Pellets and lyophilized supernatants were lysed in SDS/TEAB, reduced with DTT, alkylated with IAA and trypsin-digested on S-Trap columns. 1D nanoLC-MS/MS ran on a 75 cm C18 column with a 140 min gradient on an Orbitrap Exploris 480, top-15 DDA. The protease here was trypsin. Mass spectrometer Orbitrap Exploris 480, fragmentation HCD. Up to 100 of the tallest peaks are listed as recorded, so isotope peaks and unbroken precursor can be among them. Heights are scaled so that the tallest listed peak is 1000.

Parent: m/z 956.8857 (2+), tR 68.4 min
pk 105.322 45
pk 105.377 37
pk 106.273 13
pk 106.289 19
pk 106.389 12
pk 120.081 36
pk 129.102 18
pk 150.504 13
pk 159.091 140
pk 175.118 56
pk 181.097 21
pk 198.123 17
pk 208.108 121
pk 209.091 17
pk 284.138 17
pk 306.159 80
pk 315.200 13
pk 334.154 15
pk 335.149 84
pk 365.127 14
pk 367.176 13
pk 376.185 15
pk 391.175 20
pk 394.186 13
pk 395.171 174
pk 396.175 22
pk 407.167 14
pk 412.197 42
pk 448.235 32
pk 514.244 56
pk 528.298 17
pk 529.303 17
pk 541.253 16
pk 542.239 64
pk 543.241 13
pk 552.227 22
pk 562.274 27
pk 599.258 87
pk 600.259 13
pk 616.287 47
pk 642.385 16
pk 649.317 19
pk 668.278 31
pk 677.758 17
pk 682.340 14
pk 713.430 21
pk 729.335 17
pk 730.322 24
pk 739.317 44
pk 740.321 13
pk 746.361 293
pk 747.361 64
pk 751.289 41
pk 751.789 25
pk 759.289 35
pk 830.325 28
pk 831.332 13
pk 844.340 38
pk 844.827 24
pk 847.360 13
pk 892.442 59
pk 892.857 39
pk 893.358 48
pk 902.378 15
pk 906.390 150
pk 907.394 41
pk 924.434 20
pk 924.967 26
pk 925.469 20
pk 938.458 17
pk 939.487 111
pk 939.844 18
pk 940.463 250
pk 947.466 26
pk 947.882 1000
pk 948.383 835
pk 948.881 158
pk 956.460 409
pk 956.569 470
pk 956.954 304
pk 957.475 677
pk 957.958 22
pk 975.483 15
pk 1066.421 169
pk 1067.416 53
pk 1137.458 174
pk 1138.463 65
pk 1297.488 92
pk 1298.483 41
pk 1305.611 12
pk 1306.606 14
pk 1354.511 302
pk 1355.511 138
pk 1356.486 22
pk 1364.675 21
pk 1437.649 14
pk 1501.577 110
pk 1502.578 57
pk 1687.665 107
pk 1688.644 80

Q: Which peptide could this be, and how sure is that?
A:
1. QPWFGC(cam)AC(cam)C(cam)PSNIC(cam)R - 0.99

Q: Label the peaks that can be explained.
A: 175.118 [y1 +R] | 335.149 [y2 +C(cam)] | 448.235 [y3 +I] | 562.274 [y4 +N] | 746.361 [y6 +PS] | 906.390 [y7 +C(cam)] | 1066.421 [y8 +C(cam)] | 1137.458 [y9 +A] | 1297.488 [y10 +C(cam)] | 1354.511 [y11 +G] | 677.758 [y11++] | 1501.577 [y12 +F] | 751.289 [y12++] | 1687.665 [y13 +W] | 892.857 [y14++ +P] | 412.197 [b3 +QPW] | 616.287 [b5 +FG] | 847.360 [b7 +C(cam)A] | 729.335 [y6-NH3] | 208.108 [b2-H2O] | 209.091 [b2-NH3] | 394.186 [b3-H2O] | 395.171 [b3-NH3] | 541.253 [b4-H2O] | 542.239 [b4-NH3] | 599.258 [b5-NH3] | 759.289 [b6-NH3] | 830.325 [b7-NH3] | 198.123 [a2] | 947.882 [prec-H2O++] | 284.138 [PW internal] | 306.159 [WF-CO internal] | 334.154 [WF internal] | 365.127 [FGC(cam) internal] | 391.175 [WFG internal] | 120.081 [immonium F] | 159.091 [immonium W] | 396.175 [b3-NH3 iso1] | 543.241 [b4-NH3 iso1] | 600.259 [b5-NH3 iso1] | 747.361 [y6 iso1] | 751.789 [y12++ iso1] | 831.332 [b7-NH3 iso1] | 893.358 [y14++ iso1] | 907.394 [y7 iso1] | 948.383 [prec-H2O++ iso1] | 948.881 [prec-H2O++ iso2] | 1067.416 [y8 iso1] | 1138.463 [y9 iso1] | 1298.483 [y10 iso1] | 1355.511 [y11 iso1] | 1502.578 [y12 iso1]

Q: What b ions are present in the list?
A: b3, b5 and b7.

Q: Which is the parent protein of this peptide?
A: Glycoside hydrolase family 127 protein (BatF92_40720, A0A3E5HJU4, Bacteroides thetaiotaomicron), residues 400 to 414; number of other genes with the same peptide: 7.

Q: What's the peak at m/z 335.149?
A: Assignment for m/z 335.149: y2, i.e. the last 2 residues (CR), charge 1+.

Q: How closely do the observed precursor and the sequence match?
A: A theoretical m/z of 956.8891 puts the error at -3.6 ppm.